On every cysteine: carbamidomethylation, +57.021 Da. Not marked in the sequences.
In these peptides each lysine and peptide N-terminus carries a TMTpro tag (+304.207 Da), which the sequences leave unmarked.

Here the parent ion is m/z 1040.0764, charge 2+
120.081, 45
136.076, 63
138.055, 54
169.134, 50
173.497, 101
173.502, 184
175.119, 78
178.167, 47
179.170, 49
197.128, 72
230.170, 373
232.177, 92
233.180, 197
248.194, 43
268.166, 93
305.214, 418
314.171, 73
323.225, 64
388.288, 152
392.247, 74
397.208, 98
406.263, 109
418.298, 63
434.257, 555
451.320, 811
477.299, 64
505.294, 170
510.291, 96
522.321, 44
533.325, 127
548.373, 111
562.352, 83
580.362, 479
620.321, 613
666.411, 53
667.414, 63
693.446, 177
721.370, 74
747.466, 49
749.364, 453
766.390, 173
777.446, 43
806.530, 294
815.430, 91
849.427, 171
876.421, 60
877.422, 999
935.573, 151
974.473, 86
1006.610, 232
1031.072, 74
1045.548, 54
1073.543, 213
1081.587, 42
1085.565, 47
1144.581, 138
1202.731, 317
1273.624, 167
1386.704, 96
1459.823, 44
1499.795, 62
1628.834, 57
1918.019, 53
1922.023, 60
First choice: EADEQPVAELIEK
ID confidence: high
Modifications: only the fixed ones | Formula: C79[13C]14H153N17[15N]4O31 | Calculated mass: 2078.1392 Da | Species: Rattus norvegicus | Order taken from the database: none
Fragment ions:
y1	451.320
y2	580.362
y3	693.446
y4	806.530
y5	935.573
y6	1006.610
y8	1202.731
y10	1459.823
b1	434.257
b2	505.294
b3	620.321
b4	749.364
b5	877.422
b6	974.473
b7	1073.543
b8	1144.581
b9	1273.624
b10	1386.704
b11	1499.795
b12	1628.834
y2-H2O	562.352
a1	406.263
a2	477.299
a4	721.370
a5	849.427
a7	1045.548
prec-H2O^2+	1031.072
PV-CO internal	169.134
PV internal	197.128
PVA internal	268.166
AEL internal	314.171
PVAE internal	397.208
PVAEL internal	510.291
cleaved tag	305.214

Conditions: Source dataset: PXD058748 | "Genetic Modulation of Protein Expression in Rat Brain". The specimen is from Rattus norvegicus. Recorded for this sample: material: whole brain. The sample was digested using trypsin. These are HCD spectra acquired on Orbitrap Fusion.